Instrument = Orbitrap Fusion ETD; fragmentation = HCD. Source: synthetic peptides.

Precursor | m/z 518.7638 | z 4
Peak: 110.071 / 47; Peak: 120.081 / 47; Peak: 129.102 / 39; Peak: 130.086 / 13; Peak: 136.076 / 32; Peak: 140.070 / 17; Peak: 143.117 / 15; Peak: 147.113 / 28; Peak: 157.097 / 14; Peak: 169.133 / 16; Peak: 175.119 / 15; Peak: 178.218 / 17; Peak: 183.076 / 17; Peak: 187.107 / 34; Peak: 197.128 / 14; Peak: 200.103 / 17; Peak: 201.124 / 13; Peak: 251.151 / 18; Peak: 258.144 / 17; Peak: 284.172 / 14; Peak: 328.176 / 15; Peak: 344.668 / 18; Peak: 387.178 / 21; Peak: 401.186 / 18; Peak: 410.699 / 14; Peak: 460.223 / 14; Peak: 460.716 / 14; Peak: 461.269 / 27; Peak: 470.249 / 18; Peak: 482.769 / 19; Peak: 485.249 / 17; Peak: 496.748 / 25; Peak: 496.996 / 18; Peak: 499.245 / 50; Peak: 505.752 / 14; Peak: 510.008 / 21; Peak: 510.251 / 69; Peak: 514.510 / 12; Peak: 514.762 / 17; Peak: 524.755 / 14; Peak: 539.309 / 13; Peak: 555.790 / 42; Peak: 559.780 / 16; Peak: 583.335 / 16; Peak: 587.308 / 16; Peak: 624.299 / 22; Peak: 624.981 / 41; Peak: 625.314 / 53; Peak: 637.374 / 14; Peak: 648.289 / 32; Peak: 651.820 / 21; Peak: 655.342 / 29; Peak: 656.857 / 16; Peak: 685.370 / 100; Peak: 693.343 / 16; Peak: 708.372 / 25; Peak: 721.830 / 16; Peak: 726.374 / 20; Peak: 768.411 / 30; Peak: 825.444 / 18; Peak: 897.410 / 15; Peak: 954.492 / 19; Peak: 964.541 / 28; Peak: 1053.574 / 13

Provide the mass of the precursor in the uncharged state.
Applying (m/z − 1.00728) × 4 yields 2071.026 Da.

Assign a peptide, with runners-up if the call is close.
1. AQGHANHGFVVEVAHLEEK - secure, 99%

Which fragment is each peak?
H immonium 110.071; F immonium 120.081; y1-18 129.102; y1-17 130.086; y1 147.113; b2-17 183.076; b2 200.103; y2-18 258.144; y5^2 328.176; b8^2 387.178; b9^2 460.716; b10^2 510.251; precursor-17^4 514.510; precursor-17^4 M+1 514.762; b11^2 559.780; b12^2 624.299; y17^3 624.981; y17^3 M+1 625.314; y5 655.342; y6-18 708.372; y6 726.374; y7 825.444; y8 954.492; y9 1053.574

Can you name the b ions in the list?
b2, b8, b9, b10, b11 and b12.

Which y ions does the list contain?
y1, y5, y6, y7, y8, y9 and y17.

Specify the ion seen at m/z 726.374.
That peak, m/z 726.374, is y6: the last 6 residues (AHLEEK), charge 1+.